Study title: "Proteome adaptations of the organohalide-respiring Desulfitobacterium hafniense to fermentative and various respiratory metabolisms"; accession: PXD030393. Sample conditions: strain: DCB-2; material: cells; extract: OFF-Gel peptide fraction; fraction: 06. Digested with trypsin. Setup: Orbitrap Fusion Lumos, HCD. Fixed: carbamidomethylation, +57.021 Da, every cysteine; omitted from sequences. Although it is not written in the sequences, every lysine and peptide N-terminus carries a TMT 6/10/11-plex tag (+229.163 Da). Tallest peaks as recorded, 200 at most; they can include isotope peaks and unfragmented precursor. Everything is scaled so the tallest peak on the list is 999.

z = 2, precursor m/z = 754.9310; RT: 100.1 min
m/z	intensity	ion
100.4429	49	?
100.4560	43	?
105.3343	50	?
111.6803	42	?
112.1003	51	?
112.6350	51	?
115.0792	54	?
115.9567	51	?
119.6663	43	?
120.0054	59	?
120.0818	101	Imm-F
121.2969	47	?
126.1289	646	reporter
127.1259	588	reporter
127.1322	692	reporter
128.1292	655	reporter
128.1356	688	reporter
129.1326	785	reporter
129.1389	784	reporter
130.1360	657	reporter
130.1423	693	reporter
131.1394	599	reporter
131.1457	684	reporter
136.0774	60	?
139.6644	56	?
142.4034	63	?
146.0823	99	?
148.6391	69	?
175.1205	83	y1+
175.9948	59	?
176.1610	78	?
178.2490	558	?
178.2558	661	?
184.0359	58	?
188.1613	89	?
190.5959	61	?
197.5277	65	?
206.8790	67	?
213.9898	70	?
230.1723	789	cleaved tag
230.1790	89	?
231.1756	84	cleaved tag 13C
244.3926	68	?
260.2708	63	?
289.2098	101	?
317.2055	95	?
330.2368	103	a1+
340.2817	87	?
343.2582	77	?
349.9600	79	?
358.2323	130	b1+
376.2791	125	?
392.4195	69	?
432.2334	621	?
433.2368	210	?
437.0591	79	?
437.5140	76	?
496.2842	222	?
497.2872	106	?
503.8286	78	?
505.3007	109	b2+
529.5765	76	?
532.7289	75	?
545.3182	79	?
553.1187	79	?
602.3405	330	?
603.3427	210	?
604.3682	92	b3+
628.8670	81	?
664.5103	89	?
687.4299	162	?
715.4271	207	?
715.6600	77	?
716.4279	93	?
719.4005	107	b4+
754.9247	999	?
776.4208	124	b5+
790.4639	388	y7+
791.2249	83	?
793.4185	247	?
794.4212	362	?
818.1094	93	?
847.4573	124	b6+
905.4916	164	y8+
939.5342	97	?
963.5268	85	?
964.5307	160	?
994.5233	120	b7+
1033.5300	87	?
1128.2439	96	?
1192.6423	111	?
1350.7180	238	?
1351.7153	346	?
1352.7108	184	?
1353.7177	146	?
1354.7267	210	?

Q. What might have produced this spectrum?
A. QFVN(deam)GAFLNIR - 0.99

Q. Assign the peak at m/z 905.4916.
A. The peak at m/z 905.4916 comes from y8+, that is, the last 8 residues (NGAFLNIR), charge 1+.